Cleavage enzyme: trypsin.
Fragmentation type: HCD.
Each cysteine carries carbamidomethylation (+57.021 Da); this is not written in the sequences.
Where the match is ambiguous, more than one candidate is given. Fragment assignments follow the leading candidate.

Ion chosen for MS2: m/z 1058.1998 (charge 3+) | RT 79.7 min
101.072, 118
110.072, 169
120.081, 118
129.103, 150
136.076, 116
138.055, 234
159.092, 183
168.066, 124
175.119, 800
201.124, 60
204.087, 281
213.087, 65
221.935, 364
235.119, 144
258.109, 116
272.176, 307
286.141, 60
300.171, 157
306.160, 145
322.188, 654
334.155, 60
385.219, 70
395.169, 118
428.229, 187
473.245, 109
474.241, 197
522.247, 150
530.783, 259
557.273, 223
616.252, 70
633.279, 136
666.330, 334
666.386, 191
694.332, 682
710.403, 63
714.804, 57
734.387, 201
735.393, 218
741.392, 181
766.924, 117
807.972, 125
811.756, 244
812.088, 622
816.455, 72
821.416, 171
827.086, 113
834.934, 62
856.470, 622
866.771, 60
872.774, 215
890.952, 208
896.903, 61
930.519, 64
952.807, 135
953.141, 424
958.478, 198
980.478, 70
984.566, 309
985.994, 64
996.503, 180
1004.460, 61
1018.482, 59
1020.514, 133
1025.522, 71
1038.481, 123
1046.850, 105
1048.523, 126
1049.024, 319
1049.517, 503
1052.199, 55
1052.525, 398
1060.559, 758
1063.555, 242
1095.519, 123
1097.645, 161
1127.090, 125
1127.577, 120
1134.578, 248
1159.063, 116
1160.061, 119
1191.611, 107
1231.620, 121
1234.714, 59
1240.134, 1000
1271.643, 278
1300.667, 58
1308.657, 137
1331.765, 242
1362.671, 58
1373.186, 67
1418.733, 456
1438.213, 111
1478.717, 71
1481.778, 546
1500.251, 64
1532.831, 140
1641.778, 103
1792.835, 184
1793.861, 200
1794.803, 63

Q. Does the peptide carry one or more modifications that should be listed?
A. The answer is no.

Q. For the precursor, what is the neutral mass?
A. The m/z less the proton mass (1.00728), all multiplied by 3, is 3171.578 Da.

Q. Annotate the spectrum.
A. 175.12 is y1 +R, 856.47 is y7, 984.57 is y8 +K, 1097.65 is y9 +L, 1234.71 is y10 +H, 1331.77 is y11 +P, 666.39 is y11++, 1532.83 is y13 +NS, 766.92 is y13++, 816.46 is y14++ +V, 1127.09 is y19++, 1191.61 is y20++ +E, 1240.13 is y21++ +P, 1308.66 is y22++ +H, 1373.19 is y23++ +E, 958.48 is y24+++ +Q, 300.17 is b2 +WI, 428.23 is b3 +Q, 557.27 is b4 +E, 694.33 is b5 +H, 714.80 is b11++, 1038.48 is b17++, 1159.06 is b19++ +LK, 385.22 is y3-H2O, 1231.62 is y21-NH3++, 272.18 is a2, 1052.20 is p-H2O+++, 1052.53 is p-NH3+++, 395.17 is int. QEH, 101.07 is Imm-Q, 110.07 is Imm-H, 136.08 is Imm-Y, 159.09 is Imm-W

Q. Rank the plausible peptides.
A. WIQEHPECAYNLVNSPHLKPAWVLDR, 0.99